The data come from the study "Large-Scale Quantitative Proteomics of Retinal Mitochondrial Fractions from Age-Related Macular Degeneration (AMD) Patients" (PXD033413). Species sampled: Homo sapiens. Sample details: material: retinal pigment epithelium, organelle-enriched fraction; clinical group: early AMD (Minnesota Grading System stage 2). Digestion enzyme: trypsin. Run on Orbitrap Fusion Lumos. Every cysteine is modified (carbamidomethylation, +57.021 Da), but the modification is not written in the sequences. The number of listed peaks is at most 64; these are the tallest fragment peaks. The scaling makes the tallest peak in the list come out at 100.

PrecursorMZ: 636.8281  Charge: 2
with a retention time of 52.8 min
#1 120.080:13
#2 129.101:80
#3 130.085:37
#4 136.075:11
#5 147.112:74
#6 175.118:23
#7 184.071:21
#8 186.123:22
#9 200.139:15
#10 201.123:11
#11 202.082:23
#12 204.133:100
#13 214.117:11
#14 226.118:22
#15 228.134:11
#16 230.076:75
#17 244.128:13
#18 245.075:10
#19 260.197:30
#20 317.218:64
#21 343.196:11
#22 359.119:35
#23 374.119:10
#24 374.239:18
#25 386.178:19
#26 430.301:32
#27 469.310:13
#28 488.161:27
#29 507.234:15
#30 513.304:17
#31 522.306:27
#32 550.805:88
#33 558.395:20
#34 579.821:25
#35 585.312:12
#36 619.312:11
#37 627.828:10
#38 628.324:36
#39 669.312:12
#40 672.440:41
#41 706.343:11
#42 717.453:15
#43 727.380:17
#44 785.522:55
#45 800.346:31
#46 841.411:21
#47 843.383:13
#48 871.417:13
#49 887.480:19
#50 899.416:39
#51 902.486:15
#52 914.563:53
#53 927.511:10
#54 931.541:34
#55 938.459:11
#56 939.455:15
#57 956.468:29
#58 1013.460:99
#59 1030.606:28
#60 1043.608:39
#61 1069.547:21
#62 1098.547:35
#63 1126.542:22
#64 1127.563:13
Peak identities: 147.112 y1 | 260.197 y2 | 374.239 y3 | 887.480 y7 | 550.805 y9 2+ | 230.076 b3 | 386.178 b4 | 669.312 b6 | 800.346 b7 | 899.416 b8 | 1013.460 b9 | 507.234 b9 2+ | 1126.542 b10 | 129.101 y1-H2O | 130.085 y1-NH3 | 202.082 a3 | 871.417 a8 | 1098.547 a10 | 627.828 precursor-H2O 2+
Peptide candidates:
* GDGRPWMVNIK	99%
Molecular formula: C56H89N17O15S
Theoretical neutral mass: 1271.6445 Da
Precursor mass error: -2.2 ppm
Matched intensity: 41%
Bond coverage: 8 of 10
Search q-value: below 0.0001
Precursor neutral mass: 1271.642 Da
Order taken from the database: G1-D2, P5-W6